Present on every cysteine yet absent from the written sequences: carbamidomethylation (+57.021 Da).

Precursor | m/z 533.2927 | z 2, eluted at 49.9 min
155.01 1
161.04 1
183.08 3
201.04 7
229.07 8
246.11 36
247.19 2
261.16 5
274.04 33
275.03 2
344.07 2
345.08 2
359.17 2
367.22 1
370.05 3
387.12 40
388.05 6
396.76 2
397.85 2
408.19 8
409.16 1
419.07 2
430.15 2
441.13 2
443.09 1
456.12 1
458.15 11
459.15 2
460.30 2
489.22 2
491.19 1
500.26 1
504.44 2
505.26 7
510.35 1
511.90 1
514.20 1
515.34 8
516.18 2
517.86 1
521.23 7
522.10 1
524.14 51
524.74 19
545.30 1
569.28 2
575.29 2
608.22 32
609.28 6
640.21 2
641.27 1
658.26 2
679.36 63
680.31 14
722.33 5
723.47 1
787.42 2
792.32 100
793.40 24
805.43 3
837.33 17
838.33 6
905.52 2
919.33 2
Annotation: 408.19 = y4+; 521.23 = y5+; 608.22 = y6+; 679.36 = y7+; 792.32 = y8+; 396.76 = y8++; 274.04 = b2+; 387.12 = b3+; 458.15 = b4+; 805.43 = b7+; 441.13 = b4-NH3+; 640.21 = b6-H2O+; 246.11 = a2+; 359.17 = a3+; 524.14 = parent-H2O++; 388.05 = b3+ 13C; 409.16 = y4+ 13C; 459.15 = b4+ 13C; 522.10 = y5+ 13C; 609.28 = y6+ 13C; 641.27 = b6-H2O+ 13C; 680.31 = y7+ 13C; 793.40 = y8+ 13C
Sequences that fit:
1. CLLASLFGGK (almost certain)
Modifications: only the fixed ones
Calculated mass: 1064.5689 Da
Precursor error: +1.9 ppm
Matched intensity: 77%
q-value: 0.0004
Observed mass: 1064.571 Da

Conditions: Sample conditions: run type: standard; material: synthetic tryptic peptide pool. Tandem mass spectra were obtained on Orbitrap Fusion ETD by means of CID fragmentation. Fragment masses are of low resolution, good to about 0.5 m/z. No biological sample was used; the peptides were synthesised.